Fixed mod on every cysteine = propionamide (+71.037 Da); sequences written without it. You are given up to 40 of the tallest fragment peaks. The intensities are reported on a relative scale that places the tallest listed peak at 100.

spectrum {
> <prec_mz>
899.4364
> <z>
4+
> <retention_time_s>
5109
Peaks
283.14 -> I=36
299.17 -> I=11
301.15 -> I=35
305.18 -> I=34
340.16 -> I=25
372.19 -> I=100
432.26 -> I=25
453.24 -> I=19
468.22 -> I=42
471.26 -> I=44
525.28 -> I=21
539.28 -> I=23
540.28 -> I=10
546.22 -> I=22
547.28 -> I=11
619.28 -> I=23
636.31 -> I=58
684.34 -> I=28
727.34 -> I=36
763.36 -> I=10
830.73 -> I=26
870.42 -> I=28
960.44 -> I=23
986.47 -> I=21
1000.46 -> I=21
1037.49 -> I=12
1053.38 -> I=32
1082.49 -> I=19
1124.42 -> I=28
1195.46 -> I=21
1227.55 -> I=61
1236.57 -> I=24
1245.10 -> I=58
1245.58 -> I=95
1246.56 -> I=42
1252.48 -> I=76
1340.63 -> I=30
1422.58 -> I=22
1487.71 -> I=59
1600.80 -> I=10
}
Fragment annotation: 283.14 -> b_3-H2O, 299.17 -> internal-QAV, 301.15 -> b_3, 340.16 -> internal-PNQ, 372.19 -> b_4, 432.26 -> y_4, 453.24 -> b_5-H2O, 471.26 -> b_5, 547.28 -> y_5, 636.31 -> internal-PAPNQQ, 684.34 -> y_6, 870.42 -> y_7, 1000.46 -> y_16-NH3(2+), 1082.49 -> y_17(2+), 1227.55 -> y_10, 1236.57 -> y_20-NH3(2+), 1245.10 -> y_20(2+), 1340.63 -> y_11, 1487.71 -> y_12, 1600.80 -> y_13
Shortlist:
* ATQAVPAPNQQPEVFCNQIFINNEWHDAVSR - 0.90
Theoretical neutral mass: 3593.7110 Da; Error: +1.5 ppm; Backbone bonds with an ion: 13 of 30; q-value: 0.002; Taxon: Homo sapiens; Termini: one end was not made by the enzyme; Residues whose order the peaks leave open: A1-Q3, P6-Q11, P12-V14, F15-Q18, N22-E24, A28-R31

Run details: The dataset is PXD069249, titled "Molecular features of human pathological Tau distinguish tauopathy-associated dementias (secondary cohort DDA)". The sample is from Homo sapiens. Experimental condition: material: brain tissue, Brodmann area 39; extract: sarkosyl-insoluble fraction; clinical group: Pick's disease. Digested with trypsin. Spectra were acquired by HCD fragmentation; the instrument was Q Exactive HF.